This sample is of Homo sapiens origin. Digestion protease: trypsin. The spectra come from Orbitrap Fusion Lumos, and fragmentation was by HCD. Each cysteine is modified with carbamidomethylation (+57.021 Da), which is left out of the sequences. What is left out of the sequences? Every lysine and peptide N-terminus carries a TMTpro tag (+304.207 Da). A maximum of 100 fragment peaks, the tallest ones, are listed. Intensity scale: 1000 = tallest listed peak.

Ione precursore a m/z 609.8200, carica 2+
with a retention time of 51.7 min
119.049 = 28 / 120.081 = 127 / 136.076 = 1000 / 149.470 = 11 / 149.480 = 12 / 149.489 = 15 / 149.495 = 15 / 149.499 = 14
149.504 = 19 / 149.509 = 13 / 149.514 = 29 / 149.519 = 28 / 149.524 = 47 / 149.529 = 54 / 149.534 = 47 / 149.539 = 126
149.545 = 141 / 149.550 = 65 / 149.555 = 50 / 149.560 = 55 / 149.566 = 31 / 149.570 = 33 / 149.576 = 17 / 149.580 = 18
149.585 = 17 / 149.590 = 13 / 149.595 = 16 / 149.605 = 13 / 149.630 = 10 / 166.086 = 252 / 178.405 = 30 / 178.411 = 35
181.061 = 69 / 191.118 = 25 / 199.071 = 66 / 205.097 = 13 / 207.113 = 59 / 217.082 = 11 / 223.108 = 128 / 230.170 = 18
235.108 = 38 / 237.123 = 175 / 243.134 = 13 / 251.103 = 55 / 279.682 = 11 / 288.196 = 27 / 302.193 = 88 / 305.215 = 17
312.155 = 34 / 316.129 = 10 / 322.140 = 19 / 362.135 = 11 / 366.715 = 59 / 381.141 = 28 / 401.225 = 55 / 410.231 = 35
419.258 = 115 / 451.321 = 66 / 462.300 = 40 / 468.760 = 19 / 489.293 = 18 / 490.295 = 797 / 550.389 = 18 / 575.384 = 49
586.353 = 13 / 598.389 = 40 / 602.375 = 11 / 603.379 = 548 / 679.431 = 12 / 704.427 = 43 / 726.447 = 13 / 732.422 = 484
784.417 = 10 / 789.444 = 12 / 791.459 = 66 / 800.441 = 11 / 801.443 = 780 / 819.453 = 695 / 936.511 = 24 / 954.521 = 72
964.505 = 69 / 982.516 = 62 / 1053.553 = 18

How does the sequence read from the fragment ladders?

With a charge of 2+, the precursor at m/z 609.8200 amounts to 1217.625 Da as a neutral molecule.

b-ion ladder, read starting at the N-terminus, from a single proton (1.007):
b1 419.258: +418.251 = N with the terminal +304.21
b2 490.295: +71.037 = A
b3 603.379: +113.084 = L/I
b4 732.422: +129.043 = E
b5 819.453: +87.031 = S
b6 982.516: +163.063 = Y
b7 1053.553: +71.037 = A
Last b ion to MH+ minus water: 147.07 = F

The match is the peptide NALESYAF. Its calculated mass is 1217.625 Da. Caveat: nothing in these steps tells L from I.

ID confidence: 99%
Identified fragments: {"immonium F": 120.081, "immonium Y": 136.076, "y1": 166.086, "int(ES-H2O)": 199.071, "int(YA-CO)": 207.113, "int(ES)": 217.082, "int(SY-CO)": 223.108, "int(YA)": 235.108, "y2": 237.123, "int(LE)": 243.134, "int(SY)": 251.103, "intact tag": 305.215, "int(SYA)": 322.140, "b1": 419.258, "a2": 462.300, "b2": 490.295, "a3": 575.384, "b3-NH3": 586.353, "b3": 603.379, "a4": 704.427, "b4": 732.422, "a5": 791.459, "b5-H2O": 801.443, "b5": 819.453, "a6": 954.521, "b6-H2O": 964.505, "b6": 982.516, "b7": 1053.553}